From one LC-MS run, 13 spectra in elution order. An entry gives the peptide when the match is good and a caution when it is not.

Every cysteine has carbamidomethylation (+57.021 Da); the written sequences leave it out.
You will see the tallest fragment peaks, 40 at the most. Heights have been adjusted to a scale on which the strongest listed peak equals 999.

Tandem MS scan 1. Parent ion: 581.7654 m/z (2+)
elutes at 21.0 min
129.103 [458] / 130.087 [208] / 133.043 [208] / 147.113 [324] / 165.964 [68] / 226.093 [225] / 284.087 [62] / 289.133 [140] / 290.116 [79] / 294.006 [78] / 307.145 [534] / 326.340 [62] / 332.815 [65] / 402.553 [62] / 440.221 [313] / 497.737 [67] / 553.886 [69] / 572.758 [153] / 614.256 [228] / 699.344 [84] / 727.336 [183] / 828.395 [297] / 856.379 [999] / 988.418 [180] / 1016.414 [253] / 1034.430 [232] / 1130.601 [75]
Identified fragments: y1 at 147.113; y2 at 307.145; y7^2 at 440.221; y8^2 at 497.737; b3 at 284.087; b6 at 614.256; b7 at 727.336; b8 at 856.379; b9 at 1016.414; y1-H2O at 129.103; y1-NH3 at 130.087; y2-H2O at 289.133; y2-NH3 at 290.116; a7 at 699.344; a9 at 988.418; p-H2O^2 at 572.758; imm. C(cam) at 133.043
Peptide call: (-17.03)-QGDSSRLECK
Estimated probability: 0.95
Competing matches: nothing close
Explained intensity: 78%
Precursor neutral mass: 1161.516 Da
Residues the ladder does not order: Q1-G2, S4-R6

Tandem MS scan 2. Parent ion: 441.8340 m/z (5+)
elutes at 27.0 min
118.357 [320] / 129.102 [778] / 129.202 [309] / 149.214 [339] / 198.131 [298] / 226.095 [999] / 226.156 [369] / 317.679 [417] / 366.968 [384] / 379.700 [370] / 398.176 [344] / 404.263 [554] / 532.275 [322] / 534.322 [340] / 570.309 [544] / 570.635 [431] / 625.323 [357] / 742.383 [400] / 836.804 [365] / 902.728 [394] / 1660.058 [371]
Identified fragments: y3 at 404.263; y5^2 at 317.679; y9^2 at 532.275; y11^2 at 625.323; y13^2 at 742.383; y15^3 at 570.309; y1-H2O at 129.102
Peptide call: QDGPVPKPHSVSLNDTETRK
Estimated probability: 0.90
Competing matches: nothing close
Explained intensity: 37%
Precursor neutral mass: 2204.134 Da
Residues the ladder does not order: Q1-V5, P6-K7, P8-H9, S10-V11, S12-D15, T16-E17, T18-K20

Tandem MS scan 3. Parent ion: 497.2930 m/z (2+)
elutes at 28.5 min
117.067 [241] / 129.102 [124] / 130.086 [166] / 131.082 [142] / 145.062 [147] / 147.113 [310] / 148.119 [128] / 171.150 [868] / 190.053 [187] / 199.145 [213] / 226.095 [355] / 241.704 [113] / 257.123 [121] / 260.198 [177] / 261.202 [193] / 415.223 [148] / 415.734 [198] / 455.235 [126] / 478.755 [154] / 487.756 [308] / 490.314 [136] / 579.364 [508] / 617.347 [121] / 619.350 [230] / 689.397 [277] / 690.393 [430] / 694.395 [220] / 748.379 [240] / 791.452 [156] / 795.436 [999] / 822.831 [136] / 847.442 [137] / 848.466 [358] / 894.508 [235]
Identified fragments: y1 at 147.113; y4 at 579.364; y5 at 694.395; y6 at 795.436; y7 at 894.508; b2 at 199.145; b4 at 415.223; y1-H2O at 129.102; y1-NH3 at 130.086; a2 at 171.150
Peptide call: VVTDLRYK
Estimated probability: 0.90
Competing matches: nothing close
Explained intensity: 44%
Precursor neutral mass: 992.571 Da
Residues the ladder does not order: L5-Y7

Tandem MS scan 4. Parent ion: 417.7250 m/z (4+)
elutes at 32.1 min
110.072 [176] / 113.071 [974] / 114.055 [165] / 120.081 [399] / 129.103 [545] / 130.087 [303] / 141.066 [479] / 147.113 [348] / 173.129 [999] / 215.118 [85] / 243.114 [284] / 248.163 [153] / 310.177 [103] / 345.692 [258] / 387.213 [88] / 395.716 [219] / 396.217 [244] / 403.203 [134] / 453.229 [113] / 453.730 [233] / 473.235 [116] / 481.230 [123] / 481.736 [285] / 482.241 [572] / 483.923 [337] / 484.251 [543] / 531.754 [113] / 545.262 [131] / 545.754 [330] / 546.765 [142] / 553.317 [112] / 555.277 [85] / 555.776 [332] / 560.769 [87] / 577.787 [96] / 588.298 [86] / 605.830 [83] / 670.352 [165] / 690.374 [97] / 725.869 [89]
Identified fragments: y1 at 147.113; y2 at 248.163; y10^2 at 605.830; y11^2 at 670.352; y1-H2O at 129.103; y1-NH3 at 130.087; y12-NH3^2 at 725.869; a2 at 173.129; imm. H at 110.072
Peptide call: SLQELRAHENEITK
Estimated probability: 0.90
Competing matches: nothing close
Explained intensity: 28%
Precursor neutral mass: 1666.871 Da
Residues the ladder does not order: S1-Q3, L5-I12

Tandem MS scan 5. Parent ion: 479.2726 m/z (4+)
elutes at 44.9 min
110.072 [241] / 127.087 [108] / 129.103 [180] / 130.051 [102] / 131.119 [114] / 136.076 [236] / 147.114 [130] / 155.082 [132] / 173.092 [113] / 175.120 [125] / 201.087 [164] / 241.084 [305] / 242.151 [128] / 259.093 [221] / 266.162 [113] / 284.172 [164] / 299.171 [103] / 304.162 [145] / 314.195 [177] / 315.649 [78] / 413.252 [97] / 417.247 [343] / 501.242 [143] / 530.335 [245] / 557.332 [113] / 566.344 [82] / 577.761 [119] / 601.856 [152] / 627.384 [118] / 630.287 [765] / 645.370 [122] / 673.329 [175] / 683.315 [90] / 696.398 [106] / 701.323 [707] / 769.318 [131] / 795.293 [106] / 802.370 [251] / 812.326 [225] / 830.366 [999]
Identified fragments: y1 at 147.114; y2 at 284.172; y9^2 at 566.344; y10^2 at 601.856; y11^2 at 645.370; b2 at 242.151; b3 at 299.171; y1-H2O at 129.103; y2-H2O at 266.162; y9-H2O^2 at 557.332; imm. H at 110.072
Peptide call: LQGPQTSAELNHILKHK
Estimated probability: 0.90
Competing matches: nothing close
Explained intensity: 19%
Precursor neutral mass: 1913.061 Da
Residues the ladder does not order: L1-Q2, P4-T6, E9-K15

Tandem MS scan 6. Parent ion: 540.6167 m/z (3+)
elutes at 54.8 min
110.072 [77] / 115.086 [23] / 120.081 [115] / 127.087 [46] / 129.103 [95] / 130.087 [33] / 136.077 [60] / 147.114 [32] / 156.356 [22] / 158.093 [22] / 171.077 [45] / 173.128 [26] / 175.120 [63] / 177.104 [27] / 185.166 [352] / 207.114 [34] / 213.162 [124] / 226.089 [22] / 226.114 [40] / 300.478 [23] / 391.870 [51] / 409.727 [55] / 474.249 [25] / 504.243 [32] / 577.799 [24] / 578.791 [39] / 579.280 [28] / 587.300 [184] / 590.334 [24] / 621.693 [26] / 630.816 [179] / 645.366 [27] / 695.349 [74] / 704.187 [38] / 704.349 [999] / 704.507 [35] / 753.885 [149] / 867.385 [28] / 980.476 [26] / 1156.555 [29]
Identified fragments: y1 at 175.120; y7^2 at 409.727; y8^2 at 474.249; y10^2 at 587.300; y11^2 at 630.816; y12^2 at 704.349; y13^2 at 753.885; b2 at 213.162; y1-NH3 at 158.093; y10-NH3 at 1156.555; y10-NH3^2 at 578.791; y12-H2O^2 at 695.349; a2 at 185.166; imm. F at 120.081
Peptide call: IVFSPEEAREISSR
Estimated probability: 0.90
Competing matches: nothing close
Explained intensity: 72%
Precursor neutral mass: 1618.828 Da
Residues the ladder does not order: P5-E6, A8-S13

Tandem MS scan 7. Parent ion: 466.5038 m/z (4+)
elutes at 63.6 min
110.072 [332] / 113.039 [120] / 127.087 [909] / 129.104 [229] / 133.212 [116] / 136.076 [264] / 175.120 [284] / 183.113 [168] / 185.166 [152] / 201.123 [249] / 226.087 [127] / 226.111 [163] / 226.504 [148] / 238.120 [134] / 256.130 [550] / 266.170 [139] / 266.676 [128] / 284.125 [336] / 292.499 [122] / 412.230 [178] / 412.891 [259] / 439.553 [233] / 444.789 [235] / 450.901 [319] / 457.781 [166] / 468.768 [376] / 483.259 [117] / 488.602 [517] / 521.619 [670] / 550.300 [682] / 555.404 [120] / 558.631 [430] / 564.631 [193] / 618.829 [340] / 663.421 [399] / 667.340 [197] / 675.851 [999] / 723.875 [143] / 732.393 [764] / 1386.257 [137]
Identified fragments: none
Peptide call: none found
Precursor neutral mass: 1861.986 Da

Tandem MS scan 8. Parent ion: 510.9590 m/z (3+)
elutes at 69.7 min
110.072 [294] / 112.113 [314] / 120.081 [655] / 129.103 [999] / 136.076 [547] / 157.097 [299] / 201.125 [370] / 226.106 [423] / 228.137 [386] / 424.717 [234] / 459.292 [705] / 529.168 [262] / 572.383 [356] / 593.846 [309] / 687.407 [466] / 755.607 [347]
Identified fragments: y4 at 459.292; y5 at 572.383; y6 at 687.407; b3 at 228.137; y1-H2O at 129.103; imm. F at 120.081
Peptide call: LGGVQFEIDLPSKK
Estimated probability: 0.90
Competing matches: nothing close
Explained intensity: 51%
Precursor neutral mass: 1529.855 Da
Residues the ladder does not order: L1-G3, V4-I8, P11-K14

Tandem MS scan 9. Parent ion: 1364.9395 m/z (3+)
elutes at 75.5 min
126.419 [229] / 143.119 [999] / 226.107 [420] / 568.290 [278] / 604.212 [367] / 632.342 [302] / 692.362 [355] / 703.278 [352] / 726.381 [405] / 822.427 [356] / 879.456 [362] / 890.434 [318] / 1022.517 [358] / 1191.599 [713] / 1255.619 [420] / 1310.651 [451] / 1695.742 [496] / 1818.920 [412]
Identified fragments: none
Peptide call: no confident match
Precursor neutral mass: 4091.797 Da

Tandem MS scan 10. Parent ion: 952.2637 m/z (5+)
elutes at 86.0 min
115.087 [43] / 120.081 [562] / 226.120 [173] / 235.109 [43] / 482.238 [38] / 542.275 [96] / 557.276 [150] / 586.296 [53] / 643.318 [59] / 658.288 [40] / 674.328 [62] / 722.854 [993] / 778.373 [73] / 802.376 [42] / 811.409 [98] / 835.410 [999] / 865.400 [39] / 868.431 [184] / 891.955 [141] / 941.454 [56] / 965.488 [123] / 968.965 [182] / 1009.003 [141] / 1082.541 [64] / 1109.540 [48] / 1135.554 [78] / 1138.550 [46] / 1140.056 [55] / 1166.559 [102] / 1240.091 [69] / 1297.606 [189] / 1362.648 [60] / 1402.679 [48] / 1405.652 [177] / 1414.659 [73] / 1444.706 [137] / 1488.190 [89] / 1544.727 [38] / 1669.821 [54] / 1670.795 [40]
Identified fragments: none
Peptide call: no reliable match
Precursor neutral mass: 4756.282 Da

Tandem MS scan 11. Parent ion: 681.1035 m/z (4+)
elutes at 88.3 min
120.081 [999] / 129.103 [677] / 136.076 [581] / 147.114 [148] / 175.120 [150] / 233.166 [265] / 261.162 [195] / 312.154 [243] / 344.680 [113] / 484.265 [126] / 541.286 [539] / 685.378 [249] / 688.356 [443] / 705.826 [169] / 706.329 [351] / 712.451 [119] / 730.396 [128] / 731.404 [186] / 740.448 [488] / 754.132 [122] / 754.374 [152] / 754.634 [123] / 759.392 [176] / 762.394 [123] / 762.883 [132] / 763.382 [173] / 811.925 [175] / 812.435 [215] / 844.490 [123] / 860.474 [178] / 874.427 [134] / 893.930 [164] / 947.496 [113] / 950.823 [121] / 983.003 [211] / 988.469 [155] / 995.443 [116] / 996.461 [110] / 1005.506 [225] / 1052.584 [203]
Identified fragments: y1 at 147.114; y9 at 995.443; y13^2 at 705.826; b7 at 740.448; y1-H2O at 129.103; a7 at 712.451; int(PVD) at 312.154; imm. F at 120.081
Peptide call: NGVRISLPVDFITADKFDENANTGK
Estimated probability: 0.60
Competing matches: nothing close
Precursor neutral mass: 2720.385 Da

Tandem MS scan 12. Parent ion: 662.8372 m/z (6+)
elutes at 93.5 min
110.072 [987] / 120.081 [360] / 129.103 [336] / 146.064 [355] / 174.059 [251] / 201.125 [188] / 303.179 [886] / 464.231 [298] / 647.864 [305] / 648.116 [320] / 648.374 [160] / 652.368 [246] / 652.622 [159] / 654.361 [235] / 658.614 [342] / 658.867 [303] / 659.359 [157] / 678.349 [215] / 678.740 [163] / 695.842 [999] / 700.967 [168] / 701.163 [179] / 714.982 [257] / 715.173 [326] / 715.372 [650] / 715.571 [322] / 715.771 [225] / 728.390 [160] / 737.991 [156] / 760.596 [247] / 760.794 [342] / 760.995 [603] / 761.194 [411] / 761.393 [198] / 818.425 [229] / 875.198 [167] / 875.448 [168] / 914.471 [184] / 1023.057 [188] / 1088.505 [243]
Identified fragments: y2 at 303.179; y11^2 at 695.842; y11^3 at 464.231; b1 at 174.059; a1 at 146.064; imm. H at 110.072; imm. F at 120.081
Peptide call: (+42.01)-MDIAIHHPWLRRPMGFPSLFHPMCPARLFDQR
Estimated probability: 0.60
Competing matches: nothing close
Precursor neutral mass: 3970.980 Da

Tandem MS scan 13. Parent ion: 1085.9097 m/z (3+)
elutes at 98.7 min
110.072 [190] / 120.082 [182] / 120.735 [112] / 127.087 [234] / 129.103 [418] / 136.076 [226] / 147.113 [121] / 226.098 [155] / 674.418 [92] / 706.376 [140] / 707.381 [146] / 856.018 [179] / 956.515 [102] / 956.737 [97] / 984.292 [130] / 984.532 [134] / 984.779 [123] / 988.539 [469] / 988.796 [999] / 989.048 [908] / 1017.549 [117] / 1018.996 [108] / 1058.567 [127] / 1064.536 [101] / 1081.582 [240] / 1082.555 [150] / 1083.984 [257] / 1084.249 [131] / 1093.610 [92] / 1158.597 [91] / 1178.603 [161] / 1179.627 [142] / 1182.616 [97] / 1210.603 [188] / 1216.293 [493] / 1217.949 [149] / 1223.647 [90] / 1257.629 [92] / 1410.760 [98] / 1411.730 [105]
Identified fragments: none
Peptide call: no confident match
Precursor neutral mass: 3254.707 Da

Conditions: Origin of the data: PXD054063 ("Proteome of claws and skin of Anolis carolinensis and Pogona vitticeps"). Organisms in this study: Anolis carolinensis and Pogona vitticeps. The study tests whether genes linked to claws (hair keratin homologs and epidermal differentiation complex genes EDYM1 and EDCCs) are expressed as proteins in lizard claws. Claws or claw-bearing toes and skin of the green anole and bearded dragon were compared by shotgun proteomics. Sample conditions: material: back skin. Digest: trypsin. Instrument = Orbitrap Exploris 480; fragmentation = HCD.